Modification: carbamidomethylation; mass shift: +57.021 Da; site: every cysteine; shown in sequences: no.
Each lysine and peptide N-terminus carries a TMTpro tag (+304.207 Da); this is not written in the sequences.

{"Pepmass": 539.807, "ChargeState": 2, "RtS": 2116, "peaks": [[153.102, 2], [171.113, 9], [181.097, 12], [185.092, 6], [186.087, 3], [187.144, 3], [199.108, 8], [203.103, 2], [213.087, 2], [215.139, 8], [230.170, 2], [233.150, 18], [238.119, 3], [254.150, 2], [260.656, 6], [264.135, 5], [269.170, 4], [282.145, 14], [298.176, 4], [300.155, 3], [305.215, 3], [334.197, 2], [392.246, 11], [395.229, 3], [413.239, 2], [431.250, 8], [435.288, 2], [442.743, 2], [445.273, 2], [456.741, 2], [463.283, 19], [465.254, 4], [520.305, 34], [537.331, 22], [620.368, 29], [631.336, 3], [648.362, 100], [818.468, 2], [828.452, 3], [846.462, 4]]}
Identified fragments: 233.150 (y2), 334.197 (y3), 431.250 (y4), 392.246 (b1), 463.283 (b2), 520.305 (b3), 648.362 (b4), 846.462 (b6), 215.139 (y2-18), 413.239 (y4-18), 445.273 (b2-18), 631.336 (b4-17), 828.452 (b6-18), 435.288 (a2), 620.368 (a4), 818.468 (a6), 171.113 (internal PT-28), 181.097 (internal PT-18), 185.092 (internal TT-18), 186.087 (internal GQ), 199.108 (internal PT), 203.103 (internal TT), 282.145 (internal PTT-18), 300.155 (internal PTT), 305.215 (cleaved tag)
Call: SAGQPTTL - 0.99
Mods: only the fixed ones
Monoisotopic mass: 1077.5991 Da
Matched intensity: 83%
Species: Mus musculus
Observed mass: 1077.599 Da

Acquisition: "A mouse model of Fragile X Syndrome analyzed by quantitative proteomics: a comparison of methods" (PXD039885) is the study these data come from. The sample was obtained from Mus musculus. The sample: material: cerebellum; tmt mix: wild type and Fmr1 knockout. enzyme=trypsin. The measurements used Orbitrap Eclipse as the mass spectrometer and HCD for fragmentation.